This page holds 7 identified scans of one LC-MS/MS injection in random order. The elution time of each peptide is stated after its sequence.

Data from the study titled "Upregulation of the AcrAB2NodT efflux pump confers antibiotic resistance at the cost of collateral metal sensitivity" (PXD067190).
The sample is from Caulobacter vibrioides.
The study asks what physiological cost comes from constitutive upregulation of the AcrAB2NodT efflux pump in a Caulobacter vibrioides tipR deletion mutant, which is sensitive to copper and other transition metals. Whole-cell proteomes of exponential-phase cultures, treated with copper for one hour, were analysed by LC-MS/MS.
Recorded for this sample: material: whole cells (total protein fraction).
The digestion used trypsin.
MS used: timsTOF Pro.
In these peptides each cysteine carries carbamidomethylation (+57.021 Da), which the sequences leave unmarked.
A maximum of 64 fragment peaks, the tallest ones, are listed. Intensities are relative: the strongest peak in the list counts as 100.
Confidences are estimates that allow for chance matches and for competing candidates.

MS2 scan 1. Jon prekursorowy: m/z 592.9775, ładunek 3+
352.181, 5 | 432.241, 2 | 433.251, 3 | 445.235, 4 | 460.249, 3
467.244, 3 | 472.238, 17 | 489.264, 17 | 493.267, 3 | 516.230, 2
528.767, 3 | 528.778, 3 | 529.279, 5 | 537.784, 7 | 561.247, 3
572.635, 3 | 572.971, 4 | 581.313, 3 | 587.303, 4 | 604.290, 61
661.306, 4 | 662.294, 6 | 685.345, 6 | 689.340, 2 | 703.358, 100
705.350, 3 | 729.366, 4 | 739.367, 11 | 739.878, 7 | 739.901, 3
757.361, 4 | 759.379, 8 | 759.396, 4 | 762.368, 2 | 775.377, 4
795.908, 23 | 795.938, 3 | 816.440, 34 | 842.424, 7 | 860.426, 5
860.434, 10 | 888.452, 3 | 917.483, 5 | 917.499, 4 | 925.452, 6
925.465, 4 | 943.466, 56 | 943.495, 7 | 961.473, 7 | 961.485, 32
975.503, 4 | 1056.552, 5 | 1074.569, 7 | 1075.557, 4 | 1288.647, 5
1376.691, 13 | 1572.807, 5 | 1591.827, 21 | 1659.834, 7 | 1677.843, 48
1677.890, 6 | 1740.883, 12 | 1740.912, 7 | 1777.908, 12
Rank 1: VSITKDDTTIVDGVGEK (very strong, 99%)
Peak identities: y7^2 at 352.181; y4 at 432.241; y5-NH3 at 472.238; y5 at 489.264; b10-H2O^2 at 528.778; b10-NH3^2 at 529.279; b10^2 at 537.784; prec-NH3^3 at 587.303; y6 at 604.290; y7-H2O at 685.345; y7 at 703.358; y14^2 at 739.367; b7 at 759.396; y15^2 at 795.908; y8 at 816.440; b8-H2O at 842.424; b8 at 860.434; y9 at 917.499; b9-H2O at 943.466; b9 at 961.485; b10-H2O at 1056.552; b10 at 1074.569; b12 at 1288.647; y13 at 1376.691; y15-H2O at 1572.807; y16-H2O at 1659.834; y16 at 1677.843
Recorded at 15.8 min

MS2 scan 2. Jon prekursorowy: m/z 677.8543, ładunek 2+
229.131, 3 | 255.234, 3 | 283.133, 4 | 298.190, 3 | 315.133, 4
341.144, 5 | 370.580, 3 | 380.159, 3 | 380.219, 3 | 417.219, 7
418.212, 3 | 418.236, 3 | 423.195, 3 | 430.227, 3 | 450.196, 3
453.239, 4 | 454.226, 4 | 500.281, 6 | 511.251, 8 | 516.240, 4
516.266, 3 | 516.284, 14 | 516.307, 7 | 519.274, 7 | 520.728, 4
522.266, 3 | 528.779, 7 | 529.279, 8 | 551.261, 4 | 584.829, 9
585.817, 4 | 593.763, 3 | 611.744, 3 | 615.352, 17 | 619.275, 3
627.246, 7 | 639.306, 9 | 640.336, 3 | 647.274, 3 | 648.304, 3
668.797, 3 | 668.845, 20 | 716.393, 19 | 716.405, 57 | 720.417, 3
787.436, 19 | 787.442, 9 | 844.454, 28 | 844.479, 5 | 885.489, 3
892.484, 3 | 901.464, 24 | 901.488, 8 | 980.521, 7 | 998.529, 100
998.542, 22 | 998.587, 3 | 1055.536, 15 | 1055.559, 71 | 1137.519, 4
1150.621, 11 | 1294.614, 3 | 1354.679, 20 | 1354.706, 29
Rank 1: ADIGPGGATVVNQR (very strong, 99%)
Peak identities: y3 at 417.219; b5 at 454.226; b6 at 511.251; y4 at 516.284; y11-H2O^2 at 519.274; y12^2 at 584.829; y5 at 615.352; b8 at 639.306; prec-H2O^2 at 668.845; y6 at 716.405; y7 at 787.442; y8 at 844.454; y9 at 901.488; y10-H2O at 980.521; y10 at 998.542; y11 at 1055.559; y12-H2O at 1150.621; prec at 1354.706
Recorded at 12.5 min

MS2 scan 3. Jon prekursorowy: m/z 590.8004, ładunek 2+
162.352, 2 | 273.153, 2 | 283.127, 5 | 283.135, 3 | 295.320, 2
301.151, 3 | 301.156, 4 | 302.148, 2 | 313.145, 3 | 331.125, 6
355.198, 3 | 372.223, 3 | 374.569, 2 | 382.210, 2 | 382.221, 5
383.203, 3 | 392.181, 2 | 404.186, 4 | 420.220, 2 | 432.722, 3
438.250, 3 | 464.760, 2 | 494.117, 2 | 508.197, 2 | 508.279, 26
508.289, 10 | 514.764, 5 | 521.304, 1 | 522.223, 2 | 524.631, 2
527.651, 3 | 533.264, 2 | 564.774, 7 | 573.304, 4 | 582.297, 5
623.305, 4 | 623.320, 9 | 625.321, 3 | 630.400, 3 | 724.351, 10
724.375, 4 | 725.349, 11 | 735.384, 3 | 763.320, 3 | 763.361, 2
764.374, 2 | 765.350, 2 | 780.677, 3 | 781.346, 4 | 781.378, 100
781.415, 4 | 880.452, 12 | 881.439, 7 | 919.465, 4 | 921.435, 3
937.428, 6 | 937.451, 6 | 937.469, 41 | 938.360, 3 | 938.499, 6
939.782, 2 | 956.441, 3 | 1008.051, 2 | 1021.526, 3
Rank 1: GSVGVGTDAYVR (very strong, 99%)
Peak identities: b4-H2O at 283.135; b4 at 301.151; b5-H2O at 382.210; y3-NH3 at 420.220; y4 at 508.289; prec-NH3^2 at 582.297; y5 at 623.320; y6 at 724.351; y7-H2O at 763.361; y7 at 781.378; y8 at 880.452; y9-H2O at 919.465; y9 at 937.469
Recorded at 12.8 min

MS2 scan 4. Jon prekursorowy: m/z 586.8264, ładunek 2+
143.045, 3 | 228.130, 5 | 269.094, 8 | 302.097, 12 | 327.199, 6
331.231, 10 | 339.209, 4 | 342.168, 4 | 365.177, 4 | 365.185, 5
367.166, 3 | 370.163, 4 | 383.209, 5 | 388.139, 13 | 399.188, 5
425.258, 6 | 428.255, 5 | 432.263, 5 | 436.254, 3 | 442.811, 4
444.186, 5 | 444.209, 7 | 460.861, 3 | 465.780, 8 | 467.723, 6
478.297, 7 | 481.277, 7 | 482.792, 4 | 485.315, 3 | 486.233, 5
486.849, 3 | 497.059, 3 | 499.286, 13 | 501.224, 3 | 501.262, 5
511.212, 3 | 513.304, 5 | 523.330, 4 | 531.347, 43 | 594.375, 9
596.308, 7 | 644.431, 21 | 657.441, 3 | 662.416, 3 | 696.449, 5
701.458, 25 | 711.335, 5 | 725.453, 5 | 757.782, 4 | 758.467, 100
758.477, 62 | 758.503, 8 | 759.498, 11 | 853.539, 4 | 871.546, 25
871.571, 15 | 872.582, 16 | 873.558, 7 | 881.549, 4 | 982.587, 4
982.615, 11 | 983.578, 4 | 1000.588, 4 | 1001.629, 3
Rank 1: GDELGGIVTALK (very strong, 99%)
Peak identities: b3 at 302.097; internal GGIV at 327.199; y3 at 331.231; b6-H2O at 511.212; y5 at 531.347; y6 at 644.431; y7 at 701.458; y8 at 758.477; y9-H2O at 853.539; y9 at 871.571; y9 iso1 at 872.582; y10-H2O at 982.587; y10-NH3 at 983.578; y10 at 1000.588
Recorded at 24.1 min

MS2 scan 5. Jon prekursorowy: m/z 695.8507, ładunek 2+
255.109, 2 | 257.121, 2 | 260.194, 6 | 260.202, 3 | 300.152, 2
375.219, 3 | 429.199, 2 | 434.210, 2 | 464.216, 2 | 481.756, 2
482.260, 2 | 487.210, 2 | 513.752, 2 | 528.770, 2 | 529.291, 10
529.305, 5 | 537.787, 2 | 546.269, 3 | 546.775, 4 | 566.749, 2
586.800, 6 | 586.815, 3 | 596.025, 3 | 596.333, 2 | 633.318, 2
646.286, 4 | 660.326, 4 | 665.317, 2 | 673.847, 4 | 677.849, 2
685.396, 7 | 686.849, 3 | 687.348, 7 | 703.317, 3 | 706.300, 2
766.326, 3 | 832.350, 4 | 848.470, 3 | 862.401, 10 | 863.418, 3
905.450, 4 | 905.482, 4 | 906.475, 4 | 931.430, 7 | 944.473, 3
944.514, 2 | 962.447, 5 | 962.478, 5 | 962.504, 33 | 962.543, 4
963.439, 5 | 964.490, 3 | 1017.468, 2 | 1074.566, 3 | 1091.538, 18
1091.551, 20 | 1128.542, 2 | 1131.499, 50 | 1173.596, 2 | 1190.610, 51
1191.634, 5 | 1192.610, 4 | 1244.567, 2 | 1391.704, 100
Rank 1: AEVEGGYRPGDLK (very strong, 99%)
Peak identities: y2 at 260.194; b3 at 300.152; y3 at 375.219; b4 at 429.199; internal GGYR at 434.210; y9^2 at 481.756; y9^2 iso1 at 482.260; y5 at 529.291; y10^2 at 546.269; y10^2 iso1 at 546.775; y11-H2O^2 at 586.800; y12^2 at 660.326; y6 at 685.396; prec-H2O^2 at 686.849; prec-NH3^2 at 687.348; b7 at 706.300; y7 at 848.470; b8 at 862.401; y8 at 905.482; y9-H2O at 944.473; y9 at 962.504; y10 at 1091.551; b11 at 1131.499; y11-NH3 at 1173.596; y11 at 1190.610; b12 at 1244.567
Recorded at 10.3 min

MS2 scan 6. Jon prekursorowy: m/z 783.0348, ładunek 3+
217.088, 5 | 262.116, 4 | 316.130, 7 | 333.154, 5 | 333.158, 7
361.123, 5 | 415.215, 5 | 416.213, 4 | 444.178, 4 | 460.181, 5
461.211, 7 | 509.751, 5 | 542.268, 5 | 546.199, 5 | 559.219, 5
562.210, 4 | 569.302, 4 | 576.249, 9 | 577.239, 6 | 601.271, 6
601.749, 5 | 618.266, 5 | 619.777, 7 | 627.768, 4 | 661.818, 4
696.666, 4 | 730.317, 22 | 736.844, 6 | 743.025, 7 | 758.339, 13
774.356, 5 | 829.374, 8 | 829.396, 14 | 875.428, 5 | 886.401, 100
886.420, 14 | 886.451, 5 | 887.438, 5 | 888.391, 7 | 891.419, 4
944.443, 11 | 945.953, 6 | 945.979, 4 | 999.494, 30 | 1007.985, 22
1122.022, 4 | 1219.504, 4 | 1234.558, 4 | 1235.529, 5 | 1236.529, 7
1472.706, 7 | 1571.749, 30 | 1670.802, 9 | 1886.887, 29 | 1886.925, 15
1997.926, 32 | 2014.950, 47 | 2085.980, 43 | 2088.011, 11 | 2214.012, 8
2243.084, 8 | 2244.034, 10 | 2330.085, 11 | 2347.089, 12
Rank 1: NFAQDTVVCAEILGVEADMHK (very strong, 99%)
Peak identities: b2 at 262.116; b3-NH3 at 316.130; b3 at 333.158; y3 at 415.215; internal VCAE at 460.181; b4 at 461.211; b5-NH3 at 559.219; b5 at 576.249; y5 at 601.271; y6 at 730.317; y13^2 at 736.844; b7-H2O at 758.339; y7 at 829.396; b8 at 875.428; y8 at 886.401; y16^2 at 886.451; y9 at 999.494; y18^2 at 1007.985; b11 at 1235.529; b11 iso1 at 1236.529; y13 at 1472.706; y14 at 1571.749; y15 at 1670.802; y17 at 1886.887; y18-NH3 at 1997.926; y18 at 2014.950; y19 at 2085.980; prec at 2347.089
Recorded at 28.2 min

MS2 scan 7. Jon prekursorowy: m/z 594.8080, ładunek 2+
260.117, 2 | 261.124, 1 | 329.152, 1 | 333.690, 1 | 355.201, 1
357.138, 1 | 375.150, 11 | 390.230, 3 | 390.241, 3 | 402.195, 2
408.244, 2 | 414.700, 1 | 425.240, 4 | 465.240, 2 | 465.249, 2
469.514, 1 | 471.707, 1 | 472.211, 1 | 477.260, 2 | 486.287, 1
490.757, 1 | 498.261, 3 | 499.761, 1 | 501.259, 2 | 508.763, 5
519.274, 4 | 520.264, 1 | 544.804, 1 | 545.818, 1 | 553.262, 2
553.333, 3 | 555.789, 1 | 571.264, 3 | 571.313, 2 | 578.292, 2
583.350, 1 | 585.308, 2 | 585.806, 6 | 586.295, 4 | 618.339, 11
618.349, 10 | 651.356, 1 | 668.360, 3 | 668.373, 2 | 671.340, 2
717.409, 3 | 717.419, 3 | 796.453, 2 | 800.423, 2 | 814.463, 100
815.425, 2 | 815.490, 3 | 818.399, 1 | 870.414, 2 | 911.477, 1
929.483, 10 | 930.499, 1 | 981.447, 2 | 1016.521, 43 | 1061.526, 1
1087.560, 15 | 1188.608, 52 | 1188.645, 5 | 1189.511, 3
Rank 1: TASDPVVEKDK (very strong, 99%)
Peak identities: b4-H2O at 357.138; b4 at 375.150; y3 at 390.230; internal PVVE at 425.240; y8^2 at 465.249; y9-H2O^2 at 499.761; y4-H2O at 501.259; y9^2 at 508.763; y4 at 519.274; b6-H2O at 553.262; internal PVVEK at 553.333; b6 at 571.264; prec-H2O^2 at 585.806; prec-NH3^2 at 586.295; y5 at 618.349; internal PVVEKD at 668.360; y6 at 717.409; y7-H2O at 796.453; y7 at 814.463; y8-H2O at 911.477; y8 at 929.483; y9 at 1016.521; y10 at 1087.560; prec at 1188.608
Recorded at 5.7 min